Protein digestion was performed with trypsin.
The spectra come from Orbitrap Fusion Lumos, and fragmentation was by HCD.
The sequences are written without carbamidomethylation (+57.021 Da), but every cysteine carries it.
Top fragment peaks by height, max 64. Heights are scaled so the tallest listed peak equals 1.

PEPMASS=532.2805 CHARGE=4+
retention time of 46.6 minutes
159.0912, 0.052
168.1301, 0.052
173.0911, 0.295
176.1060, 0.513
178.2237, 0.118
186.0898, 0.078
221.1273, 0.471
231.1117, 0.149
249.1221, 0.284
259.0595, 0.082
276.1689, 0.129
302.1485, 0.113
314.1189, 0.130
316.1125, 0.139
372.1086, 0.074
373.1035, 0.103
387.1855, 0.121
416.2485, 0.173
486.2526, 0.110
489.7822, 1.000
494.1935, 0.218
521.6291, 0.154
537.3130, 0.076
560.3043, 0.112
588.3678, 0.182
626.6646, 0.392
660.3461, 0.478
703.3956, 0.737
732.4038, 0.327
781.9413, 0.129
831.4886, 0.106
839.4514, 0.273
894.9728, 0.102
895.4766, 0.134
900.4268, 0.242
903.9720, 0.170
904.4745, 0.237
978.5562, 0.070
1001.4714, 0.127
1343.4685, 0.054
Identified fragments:
  173.0911 TA internal
  221.1273 a2+
  231.1117 b2-H2O+
  249.1221 b2+
  276.1689 FK internal
  302.1485 b3-H2O+
  316.1125 AED internal
  416.2485 y7++
  486.2526 KEID internal
  489.7822 y8++
  521.6291 y13+++
  588.3678 y5+
  626.6646 y16+++
  660.3461 y17+++
  703.3956 y6+
  732.4038 y12++
  781.9413 y13++
  831.4886 y7+
  839.4514 y14++
  894.9728 y15-H2O++
  895.4766 y15-H2O++ isotope
  903.9720 y15++
  904.4745 y15++ isotope
  978.5562 y8+
First choice: FTAEDVKEIDFKDLNTLK (confidence 99%)
Molecular formula: C96H152N22O32 | Calculated monoisotopic mass: 2125.0943 Da | Mass error: -0.7 ppm | Bond coverage: 10 of 17 | Precursor neutral mass: 2125.093 Da | Residues the ladder does not order: K7-D10, L14-K18